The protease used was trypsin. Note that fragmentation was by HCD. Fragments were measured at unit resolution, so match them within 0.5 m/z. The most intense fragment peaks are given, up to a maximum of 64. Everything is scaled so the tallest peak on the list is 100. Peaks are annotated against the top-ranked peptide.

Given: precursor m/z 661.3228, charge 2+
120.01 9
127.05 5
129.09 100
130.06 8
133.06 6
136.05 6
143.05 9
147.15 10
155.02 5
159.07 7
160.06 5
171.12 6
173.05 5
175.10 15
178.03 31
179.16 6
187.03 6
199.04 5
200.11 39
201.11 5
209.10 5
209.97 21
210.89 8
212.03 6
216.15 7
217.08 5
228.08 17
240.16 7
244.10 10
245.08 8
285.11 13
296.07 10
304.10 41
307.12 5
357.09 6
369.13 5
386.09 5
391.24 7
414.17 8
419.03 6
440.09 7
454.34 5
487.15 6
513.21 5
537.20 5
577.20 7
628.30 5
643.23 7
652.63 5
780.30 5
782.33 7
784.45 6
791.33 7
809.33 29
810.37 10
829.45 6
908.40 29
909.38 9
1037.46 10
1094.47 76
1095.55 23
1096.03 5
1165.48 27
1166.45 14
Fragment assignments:
- 129.09: a1+
- 136.05: Imm-Y
- 175.10: y1+
- 200.11: a2+
- 209.97: b2-H2O+
- 228.08: b2+
- 285.11: b3+
- 304.10: y2+
- 386.09: a4+
- 414.17: b4+
- 419.03: y3+
- 513.21: b5+
- 628.30: y5-H2O+
- 791.33: y6-H2O+
- 809.33: y6+
- 810.37: y6+ isotope
- 908.40: y7+
- 909.38: y7+ isotope
- 1037.46: y8+
- 1094.47: y9+
- 1095.55: y9+ isotope
- 1165.48: y10+
- 1166.45: y10+ isotope
Peptide call: (cam)-VAGEVYQVDER (prob. 0.80) / another sequence or form (prob. 0.20)